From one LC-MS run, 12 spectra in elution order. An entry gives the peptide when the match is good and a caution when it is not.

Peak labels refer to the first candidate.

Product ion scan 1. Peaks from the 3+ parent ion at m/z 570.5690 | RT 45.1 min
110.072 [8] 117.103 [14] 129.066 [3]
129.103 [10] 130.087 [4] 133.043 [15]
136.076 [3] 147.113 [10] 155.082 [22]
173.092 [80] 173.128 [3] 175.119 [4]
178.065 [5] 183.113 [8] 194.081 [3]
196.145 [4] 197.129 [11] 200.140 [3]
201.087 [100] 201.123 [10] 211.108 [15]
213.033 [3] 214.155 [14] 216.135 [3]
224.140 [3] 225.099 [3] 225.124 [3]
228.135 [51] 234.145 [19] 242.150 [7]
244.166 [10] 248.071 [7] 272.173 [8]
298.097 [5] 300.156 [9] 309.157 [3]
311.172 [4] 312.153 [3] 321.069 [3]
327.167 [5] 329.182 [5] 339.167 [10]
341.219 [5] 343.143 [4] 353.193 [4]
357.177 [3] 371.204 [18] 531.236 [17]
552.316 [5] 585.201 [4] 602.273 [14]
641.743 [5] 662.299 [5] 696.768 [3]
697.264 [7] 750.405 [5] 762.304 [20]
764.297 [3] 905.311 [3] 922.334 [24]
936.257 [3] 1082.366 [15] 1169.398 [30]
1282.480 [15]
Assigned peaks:
| m/z | ion |
|---|---|
| 147.113 | y1 |
| 234.145 | y2 |
| 371.204 | y3 |
| 531.236 | y4 |
| 602.273 | y5 |
| 762.304 | y6 |
| 922.334 | y7 |
| 1082.366 | y8 |
| 1169.398 | y9 |
| 585.201 | y9^2+ |
| 1282.480 | y10 |
| 641.743 | y10^2+ |
| 201.087 | b2 |
| 300.156 | b3 |
| 129.103 | y1-H2O |
| 130.087 | y1-NH3 |
| 216.135 | y2-H2O |
| 353.193 | y3-H2O |
| 905.311 | y7-NH3 |
| 696.768 | y11-H2O^2+ |
| 697.264 | y11-NH3^2+ |
| 173.092 | a2 |
| 173.128 | internal-LS-CO |
| 183.113 | internal-LS-H2O |
| 200.140 | internal-VQ-CO |
| 201.123 | internal-LS |
| 214.155 | internal-QL-CO |
| 225.099 | internal-HS |
| 228.135 | internal-VQ |
| 242.150 | internal-QL |
| 248.071 | internal-SC(cam) |
| 298.097 | internal-C(cam)H |
| 311.172 | internal-QLS-H2O |
| 321.069 | internal-C(cam)C(cam) |
| 329.182 | internal-QLS |
| 339.167 | internal-EVQ-H2O |
| 341.219 | internal-VQL |
| 357.177 | internal-EVQ |
| 110.072 | immonium H |
| 133.043 | immonium C(cam) |
Assignment: AEVQLSC(cam)C(cam)C(cam)AC(cam)HSK, confident
Mods: carbamidomethylation on C7, carbamidomethylation on C8, carbamidomethylation on C9 and carbamidomethylation on C11
Explained intensity: 80%
Residues whose order the peaks leave open: A1-E2

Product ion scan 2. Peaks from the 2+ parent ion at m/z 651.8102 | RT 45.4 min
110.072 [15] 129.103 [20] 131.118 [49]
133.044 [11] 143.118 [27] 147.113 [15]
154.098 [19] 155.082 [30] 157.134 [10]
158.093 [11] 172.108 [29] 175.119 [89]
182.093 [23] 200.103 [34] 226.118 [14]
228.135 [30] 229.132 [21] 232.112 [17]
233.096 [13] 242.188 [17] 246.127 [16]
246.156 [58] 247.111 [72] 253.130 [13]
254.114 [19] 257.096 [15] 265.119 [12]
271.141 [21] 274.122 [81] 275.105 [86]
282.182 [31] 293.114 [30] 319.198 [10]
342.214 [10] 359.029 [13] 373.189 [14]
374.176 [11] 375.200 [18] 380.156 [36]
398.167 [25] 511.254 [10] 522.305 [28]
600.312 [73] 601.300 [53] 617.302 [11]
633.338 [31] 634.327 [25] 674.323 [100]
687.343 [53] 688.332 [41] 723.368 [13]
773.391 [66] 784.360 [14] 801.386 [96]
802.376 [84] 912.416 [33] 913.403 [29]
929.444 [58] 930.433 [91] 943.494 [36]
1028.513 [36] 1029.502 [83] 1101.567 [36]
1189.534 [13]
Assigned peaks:
| m/z | ion |
|---|---|
| 175.119 | y1 |
| 246.156 | y2 |
| 375.200 | y3 |
| 600.312 | y5 |
| 687.343 | y6 |
| 801.386 | y7 |
| 930.433 | y8 |
| 1029.502 | y9 |
| 1189.534 | y10 |
| 274.122 | b2 |
| 373.189 | b3 |
| 158.093 | y1-NH3 |
| 229.132 | y2-NH3 |
| 784.360 | y7-NH3 |
| 912.416 | y8-H2O |
| 913.403 | y8-NH3 |
| 246.127 | a2 |
| 133.044 | immonium C(cam) |
Assignment: LC(cam)VQ(deam)NSPQEAR, leaning or LC(cam)VQN(deam)SPQEAR, doubtful

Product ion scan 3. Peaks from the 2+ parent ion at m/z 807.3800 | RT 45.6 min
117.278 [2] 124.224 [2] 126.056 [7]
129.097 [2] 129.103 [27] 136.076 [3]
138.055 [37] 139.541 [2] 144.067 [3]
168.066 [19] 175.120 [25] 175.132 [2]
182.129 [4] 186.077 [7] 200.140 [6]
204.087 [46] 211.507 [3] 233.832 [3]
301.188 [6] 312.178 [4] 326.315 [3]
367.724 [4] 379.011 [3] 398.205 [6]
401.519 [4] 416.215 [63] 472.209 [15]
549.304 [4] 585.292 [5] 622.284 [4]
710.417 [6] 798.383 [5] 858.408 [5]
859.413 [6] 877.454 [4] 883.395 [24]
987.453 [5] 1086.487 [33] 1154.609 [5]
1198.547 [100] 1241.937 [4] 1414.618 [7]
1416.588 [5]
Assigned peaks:
| m/z | ion |
|---|---|
| 175.120 | y1 |
| 312.178 | y2 |
| 472.209 | y3 |
| 585.292 | y4 |
| 858.408 | y6 |
| 987.453 | y7 |
| 1198.547 | y9 |
| 1414.618 | y11 |
| 200.140 | b2 |
| 301.188 | b3 |
| 416.215 | b4 |
| 182.129 | b2-H2O |
| 398.205 | b4-H2O |
| 798.383 | precursor-H2O^2+ |
Assignment: KATDPNEC(cam)IIC(cam)HR, confident
Mods: carbamidomethylation on C8 and carbamidomethylation on C11
Explained intensity: 49%
Residues whose order the peaks leave open: K1-A2, P5-N6, C8-I9

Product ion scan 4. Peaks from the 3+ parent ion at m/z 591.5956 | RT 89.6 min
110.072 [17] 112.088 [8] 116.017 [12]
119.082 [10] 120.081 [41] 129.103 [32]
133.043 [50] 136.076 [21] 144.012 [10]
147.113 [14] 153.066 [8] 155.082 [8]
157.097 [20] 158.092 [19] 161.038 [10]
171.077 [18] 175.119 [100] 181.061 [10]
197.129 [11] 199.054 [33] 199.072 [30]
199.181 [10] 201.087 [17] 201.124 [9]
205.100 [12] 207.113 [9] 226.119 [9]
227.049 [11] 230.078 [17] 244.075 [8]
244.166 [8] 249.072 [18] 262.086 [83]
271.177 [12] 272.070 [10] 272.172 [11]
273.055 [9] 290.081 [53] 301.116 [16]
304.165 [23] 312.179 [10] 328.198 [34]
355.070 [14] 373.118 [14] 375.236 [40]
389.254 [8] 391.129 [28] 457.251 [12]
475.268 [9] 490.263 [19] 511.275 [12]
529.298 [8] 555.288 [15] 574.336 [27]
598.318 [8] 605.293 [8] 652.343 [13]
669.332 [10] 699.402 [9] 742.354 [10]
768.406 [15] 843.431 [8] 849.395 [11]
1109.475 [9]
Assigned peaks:
| m/z | ion |
|---|---|
| 175.119 | y1 |
| 375.236 | y3 |
| 490.263 | y4 |
| 605.293 | y5 |
| 742.354 | y13^2+ |
| 290.081 | b2 |
| 391.129 | b3 |
| 158.092 | y1-NH3 |
| 271.177 | y2-NH3 |
| 843.431 | y7-NH3 |
| 272.070 | b2-H2O |
| 373.118 | b3-H2O |
| 133.043 | a1 |
| 262.086 | a2 |
| 201.124 | internal-SL |
| 112.088 | immonium R-NH3 |
| 120.081 | immonium F |
Assignment: C(cam)ETC(cam)GASFVRDDSLR, fairly confident
Mods: carbamidomethylation on C1 and carbamidomethylation on C4
Explained intensity: 43%
Residues whose order the peaks leave open: C1-E2, C4-R10, S13-L14

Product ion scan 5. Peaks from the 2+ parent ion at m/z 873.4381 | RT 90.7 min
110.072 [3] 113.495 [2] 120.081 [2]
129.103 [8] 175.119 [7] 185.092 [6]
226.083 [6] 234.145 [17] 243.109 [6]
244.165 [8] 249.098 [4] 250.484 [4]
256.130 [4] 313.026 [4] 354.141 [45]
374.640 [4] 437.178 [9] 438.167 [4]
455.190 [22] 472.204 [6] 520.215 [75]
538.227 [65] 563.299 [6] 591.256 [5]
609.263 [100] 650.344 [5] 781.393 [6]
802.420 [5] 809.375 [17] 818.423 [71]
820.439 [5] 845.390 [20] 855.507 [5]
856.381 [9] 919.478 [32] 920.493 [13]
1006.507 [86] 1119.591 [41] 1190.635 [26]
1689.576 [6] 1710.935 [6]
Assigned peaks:
| m/z | ion |
|---|---|
| 234.145 | y2 |
| 563.299 | y5 |
| 650.344 | y6 |
| 818.423 | y8 |
| 919.478 | y9 |
| 1006.507 | y10 |
| 1119.591 | y11 |
| 1190.635 | y12 |
| 226.083 | b2 |
| 354.141 | b3 |
| 455.190 | b4 |
| 129.103 | y1-H2O |
| 437.178 | b4-H2O |
| 438.167 | b4-NH3 |
| 538.227 | b5-H2O |
| 609.263 | b6-H2O |
| 809.375 | b8-H2O |
| 243.109 | internal-NQ |
| 256.130 | internal-PAS |
| 472.204 | internal-PASSE |
Assignment: (pyro)-QNQTTAISTPASSEISK, fairly confident
Mods: cyclisation to pyroglutamate on the N-terminus
Explained intensity: 74%
Residues whose order the peaks leave open: Q1-N2, P10-A11, S13-I15, S16-K17

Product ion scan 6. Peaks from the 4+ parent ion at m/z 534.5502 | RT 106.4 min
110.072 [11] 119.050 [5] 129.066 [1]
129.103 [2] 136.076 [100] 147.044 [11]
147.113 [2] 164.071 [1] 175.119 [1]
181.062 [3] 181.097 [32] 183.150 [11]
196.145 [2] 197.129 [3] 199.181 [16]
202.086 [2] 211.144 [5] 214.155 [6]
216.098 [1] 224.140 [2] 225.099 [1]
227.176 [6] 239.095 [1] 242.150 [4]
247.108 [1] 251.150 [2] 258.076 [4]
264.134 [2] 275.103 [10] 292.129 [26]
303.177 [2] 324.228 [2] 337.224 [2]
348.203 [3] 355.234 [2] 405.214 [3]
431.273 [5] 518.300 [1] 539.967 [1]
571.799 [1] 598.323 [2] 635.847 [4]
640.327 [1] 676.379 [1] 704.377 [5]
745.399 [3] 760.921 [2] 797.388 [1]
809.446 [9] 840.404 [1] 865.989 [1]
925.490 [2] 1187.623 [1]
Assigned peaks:
| m/z | ion |
|---|---|
| 147.113 | y1 |
| 431.273 | y3 |
| 635.847 | y10^2+ |
| 704.377 | y11^2+ |
| 760.921 | y12^2+ |
| 809.446 | y13^2+ |
| 539.967 | y13^3+ |
| 865.989 | y14^2+ |
| 292.129 | b2 |
| 405.214 | b3 |
| 518.300 | b4 |
| 129.103 | y1-H2O |
| 925.490 | y7-NH3 |
| 275.103 | b2-NH3 |
| 598.323 | b5-NH3 |
| 264.134 | a2 |
| 183.150 | internal-LP-CO |
| 199.181 | internal-IL-CO |
| 211.144 | internal-LP |
| 214.155 | internal-QI-CO |
| 216.098 | internal-SQ |
| 225.099 | internal-HS |
| 227.176 | internal-IL |
| 242.150 | internal-QI |
| 251.150 | internal-LH |
| 324.228 | internal-ILP |
| 348.203 | internal-PLH |
| 355.234 | internal-QIL |
| 676.379 | internal-PLHSQI |
| 110.072 | immonium H |
| 136.076 | immonium Y |
Assignment: YQILPLHSQIPREEQRK, confident
Mods: none
Explained intensity: 75%
Residues whose order the peaks leave open: Y1-Q2, S8-E14, Q15-R16

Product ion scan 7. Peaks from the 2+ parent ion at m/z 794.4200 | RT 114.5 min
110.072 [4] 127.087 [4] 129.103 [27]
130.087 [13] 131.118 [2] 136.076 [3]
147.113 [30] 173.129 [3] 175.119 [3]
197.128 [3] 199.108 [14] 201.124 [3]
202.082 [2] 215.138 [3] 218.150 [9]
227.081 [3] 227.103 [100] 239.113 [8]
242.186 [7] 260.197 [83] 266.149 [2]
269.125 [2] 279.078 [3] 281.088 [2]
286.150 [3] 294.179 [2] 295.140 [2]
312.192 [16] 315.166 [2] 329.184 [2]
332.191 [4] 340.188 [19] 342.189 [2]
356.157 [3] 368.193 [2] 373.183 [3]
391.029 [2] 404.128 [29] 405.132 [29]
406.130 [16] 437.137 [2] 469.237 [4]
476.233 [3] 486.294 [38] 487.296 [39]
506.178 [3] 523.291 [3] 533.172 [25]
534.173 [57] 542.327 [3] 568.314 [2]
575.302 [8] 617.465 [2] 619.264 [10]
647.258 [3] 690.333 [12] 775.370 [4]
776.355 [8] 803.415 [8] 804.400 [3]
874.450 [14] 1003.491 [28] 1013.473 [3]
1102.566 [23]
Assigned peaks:
| m/z | ion |
|---|---|
| 147.113 | y1 |
| 218.150 | y2 |
| 476.233 | y4 |
| 575.302 | y5 |
| 690.333 | y6 |
| 803.415 | y7 |
| 874.450 | y8 |
| 1003.491 | y9 |
| 1102.566 | y10 |
| 130.087 | y1-NH3 |
| 201.124 | y2-NH3 |
| 329.184 | y3-H2O |
| 469.237 | b4-NH3 |
| 568.314 | b5-NH3 |
| 129.103 | a1 |
Assignment: (carb)-LSNKVEAIDVEEAK, fairly confident or LSNK(carb)VEAIDVEEAK, doubtful
Mods: carbamylation on the N-terminus
Explained intensity: 24%
Residues whose order the peaks leave open: L1-K4

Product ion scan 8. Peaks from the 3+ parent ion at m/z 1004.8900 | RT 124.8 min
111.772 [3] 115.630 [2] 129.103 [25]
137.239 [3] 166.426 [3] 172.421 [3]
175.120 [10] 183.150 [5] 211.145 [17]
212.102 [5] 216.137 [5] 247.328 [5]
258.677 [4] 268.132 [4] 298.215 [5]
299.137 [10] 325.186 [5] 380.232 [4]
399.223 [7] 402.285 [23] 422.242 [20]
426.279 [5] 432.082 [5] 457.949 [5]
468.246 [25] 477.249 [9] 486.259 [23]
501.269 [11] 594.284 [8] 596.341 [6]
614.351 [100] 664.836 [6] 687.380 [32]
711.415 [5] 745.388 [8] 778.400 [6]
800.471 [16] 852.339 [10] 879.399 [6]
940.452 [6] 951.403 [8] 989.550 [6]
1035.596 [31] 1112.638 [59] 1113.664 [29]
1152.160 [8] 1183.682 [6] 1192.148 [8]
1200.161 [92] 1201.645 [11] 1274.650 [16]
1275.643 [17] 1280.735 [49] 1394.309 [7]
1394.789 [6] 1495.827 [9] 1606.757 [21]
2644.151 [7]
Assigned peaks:
| m/z | ion |
|---|---|
| 175.120 | y1 |
| 477.249 | y4 |
| 687.380 | y6 |
| 800.471 | y7 |
| 1112.638 | y10 |
| 1183.682 | y11 |
| 1280.735 | y12 |
| 1394.789 | y13 |
| 1495.827 | y14 |
| 989.550 | y19^2+ |
| 1200.161 | y24^2+ |
| 211.145 | b2 |
| 399.223 | b4 |
| 486.259 | b5 |
| 614.351 | b6 |
| 711.415 | b7 |
| 1035.596 | b11 |
| 468.246 | b5-H2O |
| 596.341 | b6-H2O |
| 1201.645 | b13-H2O |
| 183.150 | a2 |
| 212.102 | internal-NP |
| 216.137 | internal-SK |
| 299.137 | internal-PSN |
| 325.186 | internal-PIN |
| 380.232 | internal-KPPG |
| 422.242 | internal-PPGAV |
| 501.269 | internal-PTSSK |
Assignment: LPTSSKPPGAVPSNALTNPAPSKLPINSTR, confident
Mods: none
Explained intensity: 69%
Residues whose order the peaks leave open: L1-P2, T3-S4, P8-V11, P12-L16, P21-K23, P25-I26, N27-T29

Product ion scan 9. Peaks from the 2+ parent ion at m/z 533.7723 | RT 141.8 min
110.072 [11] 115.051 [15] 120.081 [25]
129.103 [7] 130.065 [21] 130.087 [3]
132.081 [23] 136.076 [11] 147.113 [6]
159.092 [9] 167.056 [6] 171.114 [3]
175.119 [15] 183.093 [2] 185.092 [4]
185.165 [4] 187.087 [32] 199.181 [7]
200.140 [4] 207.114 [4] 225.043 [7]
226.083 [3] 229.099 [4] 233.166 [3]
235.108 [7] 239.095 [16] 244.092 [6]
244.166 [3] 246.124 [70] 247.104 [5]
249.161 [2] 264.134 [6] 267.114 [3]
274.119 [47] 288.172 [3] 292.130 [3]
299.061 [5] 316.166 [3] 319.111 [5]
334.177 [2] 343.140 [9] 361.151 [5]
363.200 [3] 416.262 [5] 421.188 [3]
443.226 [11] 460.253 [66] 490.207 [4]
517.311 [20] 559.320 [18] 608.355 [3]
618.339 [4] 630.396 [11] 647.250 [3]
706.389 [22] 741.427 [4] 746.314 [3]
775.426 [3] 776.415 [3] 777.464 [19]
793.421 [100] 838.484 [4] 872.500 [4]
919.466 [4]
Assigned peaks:
| m/z | ion |
|---|---|
| 175.119 | y1 |
| 363.200 | y3 |
| 460.253 | y4 |
| 559.320 | y5 |
| 706.389 | y6 |
| 793.421 | y7 |
| 274.119 | b2 |
| 361.151 | b3 |
| 443.226 | y4-NH3 |
| 343.140 | b3-H2O |
| 490.207 | b4-H2O |
| 246.124 | a2 |
| 185.092 | internal-PS |
| 207.114 | internal-SF-CO |
| 235.108 | internal-SF |
| 316.166 | internal-SFV-H2O |
| 334.177 | internal-SFV |
| 421.188 | internal-WSF |
| 120.081 | immonium F |
| 159.092 | immonium W |
Assignment: SWSFVPSTR, confident
Mods: none
Explained intensity: 57%
Residues whose order the peaks leave open: S1-W2, S7-T8

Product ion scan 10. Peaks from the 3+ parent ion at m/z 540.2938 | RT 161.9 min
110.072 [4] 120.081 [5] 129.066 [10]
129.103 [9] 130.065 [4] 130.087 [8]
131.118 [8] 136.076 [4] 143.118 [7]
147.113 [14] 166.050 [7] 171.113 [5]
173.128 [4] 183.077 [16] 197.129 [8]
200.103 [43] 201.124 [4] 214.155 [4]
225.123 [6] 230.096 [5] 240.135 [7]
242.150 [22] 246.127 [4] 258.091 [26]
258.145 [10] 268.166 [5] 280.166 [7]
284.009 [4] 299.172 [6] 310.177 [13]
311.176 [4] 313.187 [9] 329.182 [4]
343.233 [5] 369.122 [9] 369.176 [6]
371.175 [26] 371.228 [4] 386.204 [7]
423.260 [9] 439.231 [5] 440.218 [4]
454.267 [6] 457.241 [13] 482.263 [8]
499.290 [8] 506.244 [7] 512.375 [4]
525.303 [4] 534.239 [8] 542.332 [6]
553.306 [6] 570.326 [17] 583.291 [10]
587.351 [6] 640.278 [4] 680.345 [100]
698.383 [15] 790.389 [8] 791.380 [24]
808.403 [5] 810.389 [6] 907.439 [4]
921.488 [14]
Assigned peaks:
| m/z | ion |
|---|---|
| 147.113 | y1 |
| 310.177 | y2 |
| 423.260 | y3 |
| 583.291 | y4 |
| 680.345 | y5 |
| 808.403 | y6 |
| 921.488 | y7 |
| 200.103 | b2 |
| 313.187 | b3 |
| 457.241 | b5 |
| 570.326 | b6 |
| 698.383 | b7 |
| 129.103 | y1-H2O |
| 130.087 | y1-NH3 |
| 791.380 | y6-NH3 |
| 183.077 | b2-NH3 |
| 439.231 | b5-H2O |
| 440.218 | b5-NH3 |
| 542.332 | a6 |
| 143.118 | internal-GL-CO |
| 171.113 | internal-GL |
| 173.128 | internal-LS-CO |
| 201.124 | internal-LS |
| 214.155 | internal-QL-CO |
| 230.096 | internal-PC(cam)-CO |
| 240.135 | internal-LSG-H2O |
| 242.150 | internal-QL |
| 258.091 | internal-PC(cam) |
| 258.145 | internal-LSG |
| 299.172 | internal-GLQ |
| 329.182 | internal-QLS |
| 371.175 | internal-PC(cam)L |
| 371.228 | internal-LSGL |
| 386.204 | internal-QLSG |
| 534.239 | internal-PC(cam)LY |
| 136.076 | immonium Y |
Assignment: AQLSGLQLQPC(cam)LYK, confident
Mods: carbamidomethylation on C11
Explained intensity: 74%
Residues whose order the peaks leave open: A1-Q2, S4-G5

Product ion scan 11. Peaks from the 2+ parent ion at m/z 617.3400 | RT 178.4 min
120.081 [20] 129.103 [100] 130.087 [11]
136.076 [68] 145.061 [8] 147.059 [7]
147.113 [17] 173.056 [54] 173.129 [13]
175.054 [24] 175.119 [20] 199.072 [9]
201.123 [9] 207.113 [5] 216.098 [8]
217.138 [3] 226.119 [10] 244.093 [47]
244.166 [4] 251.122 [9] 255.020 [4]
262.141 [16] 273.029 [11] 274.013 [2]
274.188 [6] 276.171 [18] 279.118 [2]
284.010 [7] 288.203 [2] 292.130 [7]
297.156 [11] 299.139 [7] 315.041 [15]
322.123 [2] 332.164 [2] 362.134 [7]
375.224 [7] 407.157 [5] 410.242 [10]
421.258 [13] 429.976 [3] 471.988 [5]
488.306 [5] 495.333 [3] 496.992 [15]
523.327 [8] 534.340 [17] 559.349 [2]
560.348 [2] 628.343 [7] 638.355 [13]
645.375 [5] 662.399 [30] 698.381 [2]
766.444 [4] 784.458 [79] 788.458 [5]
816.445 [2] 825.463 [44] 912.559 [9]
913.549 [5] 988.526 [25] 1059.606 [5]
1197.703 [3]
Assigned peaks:
| m/z | ion |
|---|---|
| 147.113 | y1 |
| 262.141 | y2 |
| 375.224 | y3 |
| 488.306 | y4 |
| 559.349 | y5 |
| 784.458 | y7 |
| 912.559 | y8 |
| 1059.606 | y9 |
| 175.054 | b1 |
| 322.123 | b2 |
| 129.103 | y1-H2O |
| 130.087 | y1-NH3 |
| 766.444 | y7-H2O |
| 147.059 | a1 |
| 297.156 | internal-PQA |
| 410.242 | internal-PQAL |
| 523.327 | internal-PQALL |
| 638.355 | internal-PQALLD |
| 120.081 | immonium F |
Assignment: (carb)-MFKPQALLDK, confident
Mods: carbamylation on the N-terminus
Explained intensity: 39%
Residues whose order the peaks leave open: P4-Q5
Probable second peptide in the scan: DGAYYQLFVR/2 at m/z 616.31, with b2 173.056, y1 175.119, b3 244.093, y2 274.188, b4 407.157, y3 421.258, y4 534.340, y5 662.399, y6 825.463, y7 988.526

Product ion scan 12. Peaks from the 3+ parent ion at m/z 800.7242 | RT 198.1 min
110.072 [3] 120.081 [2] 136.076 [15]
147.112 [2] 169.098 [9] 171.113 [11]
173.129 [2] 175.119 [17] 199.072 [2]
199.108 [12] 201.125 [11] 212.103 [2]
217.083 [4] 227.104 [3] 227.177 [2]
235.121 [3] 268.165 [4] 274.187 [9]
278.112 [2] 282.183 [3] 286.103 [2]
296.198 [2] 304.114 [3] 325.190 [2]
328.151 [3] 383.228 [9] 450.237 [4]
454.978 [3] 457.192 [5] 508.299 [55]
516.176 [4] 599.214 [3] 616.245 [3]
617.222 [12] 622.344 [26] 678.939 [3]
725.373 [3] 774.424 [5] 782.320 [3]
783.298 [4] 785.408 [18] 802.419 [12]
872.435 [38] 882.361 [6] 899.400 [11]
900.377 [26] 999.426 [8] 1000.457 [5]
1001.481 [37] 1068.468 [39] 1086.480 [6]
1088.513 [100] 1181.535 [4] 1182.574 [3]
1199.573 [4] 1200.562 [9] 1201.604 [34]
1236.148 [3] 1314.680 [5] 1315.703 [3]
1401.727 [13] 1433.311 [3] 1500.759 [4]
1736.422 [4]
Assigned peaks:
| m/z | ion |
|---|---|
| 175.119 | y1 |
| 274.187 | y2 |
| 508.299 | y4 |
| 622.344 | y5 |
| 785.408 | y6 |
| 872.435 | y7 |
| 1001.481 | y8 |
| 1088.513 | y9 |
| 1201.604 | y10 |
| 1314.680 | y11 |
| 1401.727 | y12 |
| 1500.759 | y13 |
| 199.108 | b2 |
| 328.151 | b3 |
| 457.192 | b4 |
| 617.222 | b5 |
| 900.377 | b8 |
| 1086.480 | b10 |
| 1199.573 | b11 |
| 599.214 | b5-H2O |
| 783.298 | b7-H2O |
| 882.361 | b8-H2O |
| 1068.468 | b10-H2O |
| 1181.535 | b11-H2O |
| 171.113 | a2 |
| 173.129 | internal-SL-CO |
| 199.072 | internal-SE-H2O |
| 201.125 | internal-SL |
| 212.103 | internal-NP |
| 217.083 | internal-SE |
| 227.104 | internal-PE |
| 227.177 | internal-LL |
| 235.121 | internal-PH |
| 278.112 | internal-YN |
| 286.103 | internal-SES-H2O |
| 304.114 | internal-SES |
| 383.228 | internal-PSVV |
| 516.176 | internal-PEQ(deam)C(cam) |
| 110.072 | immonium H |
| 136.076 | immonium Y |
Assignment: TPEQ(deam)C(cam)PSVVSLLSESYNPHVR, confident
Mods: deamidation on Q4 and carbamidomethylation on C5
Explained intensity: 84%
Residues whose order the peaks leave open: T1-P2, P6-V8, P18-H19

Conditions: Sample origin: Homo sapiens. Conditions of this sample: strain: HEK293T; material: cells; method: Q Exactive, data-dependent MS/MS. Protease: trypsin. Ions fragmented via HCD.